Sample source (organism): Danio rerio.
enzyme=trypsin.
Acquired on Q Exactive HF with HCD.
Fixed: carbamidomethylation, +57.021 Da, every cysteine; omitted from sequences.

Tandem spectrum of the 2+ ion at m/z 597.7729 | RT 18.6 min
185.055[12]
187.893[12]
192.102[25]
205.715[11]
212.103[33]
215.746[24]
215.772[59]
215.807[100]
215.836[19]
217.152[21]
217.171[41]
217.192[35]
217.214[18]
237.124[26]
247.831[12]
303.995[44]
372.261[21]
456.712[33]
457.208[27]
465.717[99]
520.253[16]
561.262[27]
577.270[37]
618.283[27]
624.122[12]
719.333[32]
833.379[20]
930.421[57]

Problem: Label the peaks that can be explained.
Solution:
| m/z | ion |
|---|---|
| 212.103 | PN internal |
| 237.124 | a2 |
| 456.712 | y9-H2O 2+ |
| 457.208 | y9-NH3 2+ |
| 465.717 | y9 2+ |
| 561.262 | y5 |
| 618.283 | y6 |
| 719.333 | y7 |
| 833.379 | y8 |
| 930.421 | y9 |

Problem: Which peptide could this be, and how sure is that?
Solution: YTPNTGPSSDR
Probability: 0.99

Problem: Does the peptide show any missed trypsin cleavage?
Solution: Count: 0.

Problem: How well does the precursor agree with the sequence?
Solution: Calculated m/z 597.7729 implies an error of 0.0 ppm.